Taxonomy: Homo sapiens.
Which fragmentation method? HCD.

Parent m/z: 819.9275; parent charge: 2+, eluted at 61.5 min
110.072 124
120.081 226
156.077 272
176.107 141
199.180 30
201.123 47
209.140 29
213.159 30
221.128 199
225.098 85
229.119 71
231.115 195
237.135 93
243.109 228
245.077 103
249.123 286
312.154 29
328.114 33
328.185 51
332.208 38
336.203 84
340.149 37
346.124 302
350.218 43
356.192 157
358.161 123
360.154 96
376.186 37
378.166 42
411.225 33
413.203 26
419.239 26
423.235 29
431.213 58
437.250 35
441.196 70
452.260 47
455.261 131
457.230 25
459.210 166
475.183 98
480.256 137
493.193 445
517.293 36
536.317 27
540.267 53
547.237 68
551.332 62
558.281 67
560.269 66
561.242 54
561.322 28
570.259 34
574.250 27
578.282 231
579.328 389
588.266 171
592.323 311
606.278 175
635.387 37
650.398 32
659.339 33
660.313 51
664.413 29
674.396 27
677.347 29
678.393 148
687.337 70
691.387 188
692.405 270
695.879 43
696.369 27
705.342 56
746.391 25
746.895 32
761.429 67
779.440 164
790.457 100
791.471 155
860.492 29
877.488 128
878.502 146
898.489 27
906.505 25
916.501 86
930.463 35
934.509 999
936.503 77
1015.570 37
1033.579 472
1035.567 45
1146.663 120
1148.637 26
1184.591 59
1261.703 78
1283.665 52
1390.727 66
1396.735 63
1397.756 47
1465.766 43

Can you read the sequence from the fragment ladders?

The precursor has m/z 819.9275 and charge 2+, which gives a neutral mass of 1637.840 Da.

The y ladder begins at 19.018 (water plus a proton) and is read from the C-terminus:
y1 156.077: +137.059 = H
y2 243.109: +87.032 = S
y3 356.192: +113.083 = L/I
y4 455.261: +99.069 = V
y5 592.323: +137.062 = H
y6 691.387: +99.064 = V
y7 790.457: +99.070 = V
y8 877.488: +87.031 = S
y9 934.509: +57.021 = G
y10 1033.579: +99.070 = V
y11 1146.663: +113.084 = L/I
y13 1390.727: +244.064 = possibly D + E (order not shown)
The gap from the last y ion to the whole peptide (MH+) is 248.12, which corresponds to possibly F + T (order not shown)

b series, reading in from the N-terminus, initial value a proton (1.007):
b2 249.123: +248.116 = possibly F + T (order not shown)
b3 378.166: +129.043 = E
b4 493.193: +115.027 = D
b5 606.278: +113.085 = L/I
b6 705.342: +99.064 = V
b(n) 1184.591: +479.249 = a gap of unknown composition
b(n) 1283.665: +99.074 = V
b(n) 1396.735: +113.070 = L/I
Gap between the last b ion and the whole peptide (MH+, less water): 224.10 = possibly H + S (order not shown)

Reading, N- to C-terminus: <248.116>EDLVGSVVHVLSH (unresolved stretches are given as masses). L stands for leucine or isoleucine, which have the same mass.

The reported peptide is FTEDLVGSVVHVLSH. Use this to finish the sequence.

248.116: FT, 248.116 by calculation
Whole peptide: calculated 1637.841 Da, measured 1637.840.

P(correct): 0.99
Marked peaks: 110.072 immonium H, 120.081 immonium F, 156.077 y(1), 201.123 int LS, 209.140 int VH-CO, 213.159 int LV, 221.128 a(2), 225.098 y(2)-H2O, 229.119 int DL, 231.115 b(2)-H2O, 237.135 int VH, 243.109 y(2), 245.077 int ED, 249.123 b(2), 328.114 int TED-H2O, 328.185 int DLV, 336.203 int VVH, 340.149 int EDL-H2O, 346.124 int TED, 350.218 int HVL, 356.192 y(3), 358.161 int EDL, 360.154 b(3)-H2O, 378.166 b(3), 423.235 int SVVH, 437.250 y(4)-H2O, 455.261 y(4), 457.230 int EDLV, 459.210 int TEDL, 475.183 b(4)-H2O, 493.193 b(4), 517.293 y(10)^2, 578.282 a(5), 588.266 b(5)-H2O, 592.323 y(5), 606.278 b(5), 677.347 a(6), 687.337 b(6)-H2O, 691.387 y(6), 705.342 b(6), 746.391 y(14)^2, 746.895 y(14)^2 iso1, 790.457 y(7), 877.488 y(8), 916.501 y(9)-H2O, 930.463 b(9)-H2O, 934.509 y(9), 1015.570 y(10)-H2O, 1033.579 y(10), 1146.663 y(11), 1184.591 b(11), 1283.665 b(12), 1390.727 y(13), 1396.735 b(13), 1465.766 b(14)-H2O